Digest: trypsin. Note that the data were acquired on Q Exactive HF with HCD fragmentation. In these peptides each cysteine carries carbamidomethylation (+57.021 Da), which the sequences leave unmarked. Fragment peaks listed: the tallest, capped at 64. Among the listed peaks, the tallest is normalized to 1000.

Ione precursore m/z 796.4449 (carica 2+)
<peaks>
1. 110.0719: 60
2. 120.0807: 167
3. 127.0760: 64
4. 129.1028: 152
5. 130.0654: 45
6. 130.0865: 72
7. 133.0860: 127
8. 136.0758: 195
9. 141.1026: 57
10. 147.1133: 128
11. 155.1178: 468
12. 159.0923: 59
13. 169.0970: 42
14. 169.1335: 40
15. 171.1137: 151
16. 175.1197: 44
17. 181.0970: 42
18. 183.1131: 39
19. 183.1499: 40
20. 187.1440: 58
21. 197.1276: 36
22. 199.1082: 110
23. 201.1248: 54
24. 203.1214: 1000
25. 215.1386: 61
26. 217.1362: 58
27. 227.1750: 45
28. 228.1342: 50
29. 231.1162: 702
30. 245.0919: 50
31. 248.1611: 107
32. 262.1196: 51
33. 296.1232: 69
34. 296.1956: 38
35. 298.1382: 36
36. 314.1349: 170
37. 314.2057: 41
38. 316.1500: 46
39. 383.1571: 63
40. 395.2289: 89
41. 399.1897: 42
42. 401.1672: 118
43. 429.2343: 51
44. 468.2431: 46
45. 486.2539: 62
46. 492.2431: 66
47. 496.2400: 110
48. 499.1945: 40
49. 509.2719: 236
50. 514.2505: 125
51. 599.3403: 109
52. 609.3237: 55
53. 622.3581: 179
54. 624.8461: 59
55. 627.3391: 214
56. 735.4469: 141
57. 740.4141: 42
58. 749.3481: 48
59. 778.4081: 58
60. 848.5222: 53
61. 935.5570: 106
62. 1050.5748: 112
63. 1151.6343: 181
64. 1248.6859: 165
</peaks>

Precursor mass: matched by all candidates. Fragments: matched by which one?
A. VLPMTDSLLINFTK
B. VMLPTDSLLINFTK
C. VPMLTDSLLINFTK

B, sequence VMLPTDSLLINFTK.

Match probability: 99%
Fragment matches: 120.08 is F immonium | 129.10 is y1-H2O | 130.09 is y1-NH3 | 147.11 is y1 | 171.11 is internal PT-CO | 181.10 is internal PT-H2O | 183.11 is internal SL-H2O | 199.11 is internal PT | 201.12 is internal SL | 203.12 is a2 | 227.18 is internal LL | 228.13 is internal IN | 231.12 is b2 | 248.16 is y2 | 262.12 is internal NF | 296.12 is internal PTD-H2O | 296.20 is internal SLL-H2O | 298.14 is internal DSL-H2O | 314.13 is internal PTD | 314.21 is internal SLL | 316.15 is internal DSL | 395.23 is y3 | 401.17 is internal PTDS | 429.23 is internal DSLL | 492.24 is y4-NH3 | 509.27 is y4 | 514.25 is internal PTDSL | 622.36 is y5 | 624.85 is y11++ | 627.34 is internal PTDSLL | 735.45 is y6 | 848.52 is y7 | 935.56 is y8 | 1050.57 is y9 | 1151.63 is y10 | 1248.69 is y11